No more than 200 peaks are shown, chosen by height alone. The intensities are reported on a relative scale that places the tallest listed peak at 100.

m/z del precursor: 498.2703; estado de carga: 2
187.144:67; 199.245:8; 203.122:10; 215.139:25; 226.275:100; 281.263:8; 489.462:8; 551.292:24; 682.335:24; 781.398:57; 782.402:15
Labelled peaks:
ion	m/z
a2	187.14
b2	215.14
y5	551.29
y6	682.34
y7	781.40
y7 M+1	782.40
Peptide call: TIVMAASFR
Chance of being right: 0.90
Lower-ranked matches: none in contention
Modified residues: none; Formula: C44H74N12O12S; Calculated mass: 994.5270 Da; Intensity explained: 61%; Bonds covered: 3 of 8; Species: Chlamydomonas reinhardtii

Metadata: The study covers Synechocystis sp. PCC 6803 and Chlamydomonas reinhardtii. Recorded for this sample: extract: co-immunoprecipitation eluate, in-gel trypsin digest. The proteins had been digested by trypsin. MS/MS fragmentation: HCD.